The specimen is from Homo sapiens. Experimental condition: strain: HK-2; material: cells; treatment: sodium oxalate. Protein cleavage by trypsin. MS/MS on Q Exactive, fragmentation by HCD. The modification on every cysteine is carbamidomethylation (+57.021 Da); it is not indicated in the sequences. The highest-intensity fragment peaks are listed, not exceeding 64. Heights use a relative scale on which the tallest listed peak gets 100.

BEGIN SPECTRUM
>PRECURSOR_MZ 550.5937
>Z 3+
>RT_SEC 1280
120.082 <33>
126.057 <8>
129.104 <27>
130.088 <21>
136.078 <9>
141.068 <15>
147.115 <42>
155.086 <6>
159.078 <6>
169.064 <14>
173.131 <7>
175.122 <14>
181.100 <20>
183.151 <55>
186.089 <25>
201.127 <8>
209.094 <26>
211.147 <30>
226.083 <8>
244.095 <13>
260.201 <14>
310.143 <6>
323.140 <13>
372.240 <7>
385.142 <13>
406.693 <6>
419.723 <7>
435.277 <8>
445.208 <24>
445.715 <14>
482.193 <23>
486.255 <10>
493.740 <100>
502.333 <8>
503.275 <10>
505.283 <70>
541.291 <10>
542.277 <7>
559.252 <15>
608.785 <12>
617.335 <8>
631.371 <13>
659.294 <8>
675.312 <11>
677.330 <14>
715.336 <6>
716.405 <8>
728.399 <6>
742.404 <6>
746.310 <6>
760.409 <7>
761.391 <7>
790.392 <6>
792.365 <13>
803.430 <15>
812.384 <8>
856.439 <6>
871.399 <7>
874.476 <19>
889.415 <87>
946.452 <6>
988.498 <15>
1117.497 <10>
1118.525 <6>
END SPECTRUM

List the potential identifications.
{"ANFTVSSMHGDMPQK": "secure"}

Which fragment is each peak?
147.115 → y1
503.275 → y4
675.312 → y6
812.384 → y7
406.693 → y7++
1117.497 → y10
559.252 → y10++
608.785 → y11++
659.294 → y12++
186.089 → b2
129.104 → y1-H2O
130.088 → y1-NH3
169.064 → b2-NH3
120.082 → imm. F

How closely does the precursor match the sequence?
The deviation from the calculated m/z of 550.5852 is +15.4 ppm.

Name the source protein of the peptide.
Eukaryotic initiation factor 4A-III (EIF4A3, P38919), residues 300 to 314.

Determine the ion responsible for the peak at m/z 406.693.
m/z 406.693 is y7++: the last 7 residues (HGDMPQK), charge 2+.

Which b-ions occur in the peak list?
b2.